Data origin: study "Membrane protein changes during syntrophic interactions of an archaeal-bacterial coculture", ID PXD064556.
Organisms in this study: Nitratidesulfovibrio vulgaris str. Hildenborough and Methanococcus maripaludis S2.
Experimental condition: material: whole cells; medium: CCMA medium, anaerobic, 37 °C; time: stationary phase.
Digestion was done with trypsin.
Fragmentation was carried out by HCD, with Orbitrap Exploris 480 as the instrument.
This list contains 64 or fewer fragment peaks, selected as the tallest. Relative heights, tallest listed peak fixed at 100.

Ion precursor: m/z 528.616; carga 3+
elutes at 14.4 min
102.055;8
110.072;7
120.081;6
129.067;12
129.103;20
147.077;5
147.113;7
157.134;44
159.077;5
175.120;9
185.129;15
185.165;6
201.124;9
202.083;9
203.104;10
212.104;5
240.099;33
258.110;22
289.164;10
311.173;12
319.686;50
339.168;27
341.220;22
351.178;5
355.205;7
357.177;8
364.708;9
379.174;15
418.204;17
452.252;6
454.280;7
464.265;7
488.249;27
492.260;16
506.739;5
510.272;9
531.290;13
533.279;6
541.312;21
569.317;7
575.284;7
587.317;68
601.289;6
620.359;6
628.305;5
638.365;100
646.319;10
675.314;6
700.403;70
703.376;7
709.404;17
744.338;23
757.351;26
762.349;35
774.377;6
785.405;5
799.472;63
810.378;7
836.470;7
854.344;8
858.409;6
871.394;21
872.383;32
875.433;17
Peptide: SNVKDMSLAPSGHLK (confidence 99%)
Modified residues: none | Formula: C67H114N20O22S | Intensity explained: 35% | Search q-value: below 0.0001 | Protein match: S-inosyl-L-homocysteine hydrolase (ahcY, Q6LYR8) | Position in protein: 2-16 | Organism: Methanococcus maripaludis | Neutral mass: 1582.826 Da | Order not fixed by the main ion series: S1-N2, V3-M6, G12-L14
What each peak is: 147.113: y(1), 454.280: y(4), 541.312: y(5), 638.365: y(6), 319.686: y(6) 2+, 709.404: y(7), 355.205: y(7) 2+, 202.083: b(2), 675.314: b(6), 762.349: b(7), 875.433: b(8), 129.103: y(1)-H2O, 620.359: y(6)-H2O, 311.173: y(6)-NH3 2+, 744.338: b(7)-H2O, 858.409: b(8)-NH3, 379.174: int(PSGH), 492.260: int(PSGHL), 110.072: imm H